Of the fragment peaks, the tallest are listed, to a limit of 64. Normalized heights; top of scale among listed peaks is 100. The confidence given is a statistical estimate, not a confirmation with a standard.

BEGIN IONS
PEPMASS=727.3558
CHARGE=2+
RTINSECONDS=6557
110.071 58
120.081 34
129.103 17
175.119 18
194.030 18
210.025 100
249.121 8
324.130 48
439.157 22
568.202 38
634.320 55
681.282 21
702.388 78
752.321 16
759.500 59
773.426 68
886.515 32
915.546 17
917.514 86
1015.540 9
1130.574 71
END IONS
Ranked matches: {"DAHDELAGALAQSR": "99%"}
PTMs: none
Calculated monoisotopic mass: 1452.6957 Da
Error: +0.9 ppm
Share of listed intensity explained: 61%
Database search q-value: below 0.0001
Protein match: Chromosome partitioning protein ParA (PP_0693, Q88Q05)
Order taken from the database: D1-A2, G8-S13
Assigned peaks: [(175.119, "y1"), (702.388, "y7"), (773.426, "y8"), (886.515, "y9"), (1015.540, "y10"), (1130.574, "y11"), (634.320, "y12²⁺"), (324.130, "b3"), (439.157, "b4"), (568.202, "b5"), (681.282, "b6"), (752.321, "b7"), (110.071, "imm. H")]

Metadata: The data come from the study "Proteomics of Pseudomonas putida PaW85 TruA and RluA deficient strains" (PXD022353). The sample under study is from Pseudomonas putida KT2440. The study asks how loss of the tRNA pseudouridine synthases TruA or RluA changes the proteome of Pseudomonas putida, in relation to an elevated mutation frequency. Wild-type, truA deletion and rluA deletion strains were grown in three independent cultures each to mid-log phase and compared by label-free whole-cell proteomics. Sample conditions: strain: PaW85 (KT2440 isogenic); material: whole cells; genotype: rluA deletion; medium: M9 glucose + casamino acids; time: mid-log phase. Digested with trypsin. Data acquired on LTQ Orbitrap XL.